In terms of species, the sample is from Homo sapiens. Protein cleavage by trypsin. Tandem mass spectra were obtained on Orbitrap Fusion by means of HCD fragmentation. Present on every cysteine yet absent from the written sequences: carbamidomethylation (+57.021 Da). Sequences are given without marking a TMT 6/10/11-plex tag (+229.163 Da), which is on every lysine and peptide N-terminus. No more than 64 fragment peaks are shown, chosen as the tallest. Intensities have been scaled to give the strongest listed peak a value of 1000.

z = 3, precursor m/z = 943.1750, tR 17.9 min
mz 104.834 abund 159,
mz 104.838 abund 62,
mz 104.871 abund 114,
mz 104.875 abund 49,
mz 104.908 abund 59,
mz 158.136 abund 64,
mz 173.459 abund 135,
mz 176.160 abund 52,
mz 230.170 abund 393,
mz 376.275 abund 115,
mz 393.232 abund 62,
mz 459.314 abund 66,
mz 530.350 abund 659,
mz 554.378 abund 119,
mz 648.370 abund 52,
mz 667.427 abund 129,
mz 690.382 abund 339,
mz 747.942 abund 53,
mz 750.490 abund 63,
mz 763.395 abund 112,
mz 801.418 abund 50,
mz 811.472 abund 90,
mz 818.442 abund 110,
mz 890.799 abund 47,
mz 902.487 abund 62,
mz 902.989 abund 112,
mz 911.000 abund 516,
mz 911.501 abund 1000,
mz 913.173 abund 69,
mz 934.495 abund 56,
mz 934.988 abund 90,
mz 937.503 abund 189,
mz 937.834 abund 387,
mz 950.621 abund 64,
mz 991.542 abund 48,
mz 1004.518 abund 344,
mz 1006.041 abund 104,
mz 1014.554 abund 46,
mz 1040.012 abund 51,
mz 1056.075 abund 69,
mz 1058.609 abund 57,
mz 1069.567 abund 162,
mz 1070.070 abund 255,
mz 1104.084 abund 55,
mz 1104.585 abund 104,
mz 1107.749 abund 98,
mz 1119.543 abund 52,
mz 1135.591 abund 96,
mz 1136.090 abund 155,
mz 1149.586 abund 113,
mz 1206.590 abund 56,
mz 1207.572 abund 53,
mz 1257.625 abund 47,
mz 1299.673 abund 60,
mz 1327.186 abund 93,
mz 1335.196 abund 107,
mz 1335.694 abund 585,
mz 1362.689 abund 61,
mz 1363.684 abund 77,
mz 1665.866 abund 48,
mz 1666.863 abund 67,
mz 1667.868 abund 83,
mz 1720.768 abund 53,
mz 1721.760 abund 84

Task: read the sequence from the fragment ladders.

The precursor at m/z 943.1750, charge 3+, has a neutral mass of 2826.503 Da.

The y series goes from the C-terminus, and its starting value is water plus a proton (19.018):
y1 376.275: +357.257 = K(+229.16)
y3 530.350: +154.075 = maybe G + P; order not shown
y4 690.382: +160.032 = C(+57.02)
y5 818.442: +128.060 = Q
y6 1004.518: +186.076 = W
y7 1119.543: +115.025 = D
y8 1206.590: +87.047 = S
y(n) 1720.768: +514.178 = an unassigned stretch
How far from the last y ion to MH+? 1106.74 = an unassigned stretch

b fragments, read from the N-terminus, starting with one proton (1.007):
b1 393.232: +392.225 = Y with the terminal +229.16
b2 750.490: +357.258 = K(+229.16)
b3 1107.749: +357.259 = K(+229.16)

That gives YKK[514.178]SDWQC[154.075]K; these steps do not settle the rest.

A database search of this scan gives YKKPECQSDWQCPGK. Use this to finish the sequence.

Gap 514.178 -> PEC[Carbamidomethyl]Q (514.185)
Gap 154.075 -> PG (154.074)
Whole peptide: calculated 2826.497 Da, measured 2826.503.

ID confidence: 99%
Peaks accounted for: 230.170 intact tag, 376.275 y1+, 393.232 b1+, 530.350 y3+, 554.378 b3++, 667.427 b5++, 690.382 y4+, 750.490 b2+, 801.418 y5-NH3+, 811.472 b7++, 818.442 y5+, 937.503 precursor-NH3+++, 937.834 precursor-NH3+++ iso1, 1004.518 y6+, 1069.567 b11++, 1070.070 b11++ iso1, 1107.749 b3+, 1119.543 y7+, 1149.586 b12++, 1206.590 y8+, 1720.768 y12+, 1721.760 y12+ iso1